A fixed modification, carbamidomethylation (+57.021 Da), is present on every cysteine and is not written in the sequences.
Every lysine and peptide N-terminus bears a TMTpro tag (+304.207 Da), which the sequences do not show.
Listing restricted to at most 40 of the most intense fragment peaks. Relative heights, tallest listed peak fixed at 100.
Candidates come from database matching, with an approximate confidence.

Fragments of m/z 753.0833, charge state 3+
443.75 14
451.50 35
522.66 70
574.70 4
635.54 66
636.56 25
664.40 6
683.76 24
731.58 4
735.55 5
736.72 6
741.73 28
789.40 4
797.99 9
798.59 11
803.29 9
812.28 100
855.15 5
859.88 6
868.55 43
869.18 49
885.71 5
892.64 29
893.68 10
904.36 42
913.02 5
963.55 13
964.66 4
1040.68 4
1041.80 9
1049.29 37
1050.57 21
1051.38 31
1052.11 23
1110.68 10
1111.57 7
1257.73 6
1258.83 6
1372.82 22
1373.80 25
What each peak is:
451.50 → y1 +K
522.66 → y2 +A
635.54 → y3 +L
885.71 → y5 +HL
443.75 → y5^2
574.70 → y7^2 +FD
683.76 → y9^2 +AF
664.40 → b3 +ETE
892.64 → b5 +LD
963.55 → b6 +A
1110.68 → b7 +F
1257.73 → b8 +F
1372.82 → b9 +D
812.28 → b11^2 +HL
868.55 → b12^2 +L
904.36 → b13^2 +A
731.58 → y4-NH3
803.29 → b11-H2O^2
636.56 → y3 isotope
893.68 → b5 isotope
964.66 → b6 isotope
1111.57 → b7 isotope
1258.83 → b8 isotope
Candidates: {"ETELDAFFDHLLAK": 0.99}
Molecular formula: C92[13C]14H163N19[15N]4O30; Matched intensity: 66%; Measured neutral mass: 2256.228 Da; Stretches of unproven order: E1-E3, L4-D5, H10-L11

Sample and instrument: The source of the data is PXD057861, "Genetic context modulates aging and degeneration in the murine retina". The sample was taken from Mus musculus. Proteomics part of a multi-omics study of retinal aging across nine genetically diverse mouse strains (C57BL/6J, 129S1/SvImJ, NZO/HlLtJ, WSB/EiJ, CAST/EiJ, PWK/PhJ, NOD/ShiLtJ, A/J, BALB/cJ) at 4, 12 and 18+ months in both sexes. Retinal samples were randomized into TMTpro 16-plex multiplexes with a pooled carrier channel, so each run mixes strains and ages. The enzyme used for digestion was trypsin. Measured on Orbitrap Eclipse (CID). Expect fragment mass errors of up to 0.5 m/z.